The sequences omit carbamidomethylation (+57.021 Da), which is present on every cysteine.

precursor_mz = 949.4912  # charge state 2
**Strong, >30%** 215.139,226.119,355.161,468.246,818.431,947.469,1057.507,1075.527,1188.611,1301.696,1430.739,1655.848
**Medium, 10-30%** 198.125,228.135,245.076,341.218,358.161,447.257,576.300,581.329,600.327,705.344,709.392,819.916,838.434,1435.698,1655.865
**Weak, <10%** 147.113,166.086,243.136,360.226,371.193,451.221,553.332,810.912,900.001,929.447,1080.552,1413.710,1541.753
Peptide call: EIPQELLQELEESNVK
Match confidence: very high
Mods: none | Backbone bonds with an ion: 12 of 15 | From protein: Serine/threonine-protein kinase RIO3 (LOC113503675, A0A7E5WN18) | Protein positions: 51-66 | Protein's organism: Trichoplusia ni | Order taken from the database: E1-I2, P3-Q4, N14-V15
Assignments:
m/z 147.113: y1
m/z 198.125: internal PQ-28
m/z 215.139: a2
m/z 226.119: internal PQ
m/z 243.136: b2
m/z 355.161: internal PQE
m/z 360.226: y3
m/z 371.193: internal QEL
m/z 447.257: y4
m/z 451.221: b4-17
m/z 468.246: b4
m/z 576.300: y5
m/z 581.329: internal PQELL
m/z 705.344: y6
m/z 709.392: internal PQELLQ
m/z 818.431: y7
m/z 819.916: y14-17(2+)
m/z 947.469: y8
m/z 1075.527: y9
m/z 1080.552: b9
m/z 1188.611: y10
m/z 1301.696: y11
m/z 1413.710: y12-17
m/z 1430.739: y12
m/z 1655.848: y14

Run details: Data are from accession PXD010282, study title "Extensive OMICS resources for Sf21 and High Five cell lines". The study's record names Spodoptera frugiperda and Trichoplusia ni. Sample conditions: strain: High Five; material: cells; extract: tryptic peptides, high pH reversed-phase prefractionated; method: MaxQuant Andromeda peak list, HCD FTMS. Enzyme used for proteolysis: trypsin. The peak lists were processed by MaxQuant, which moves fragments of known charge to their 1+ m/z.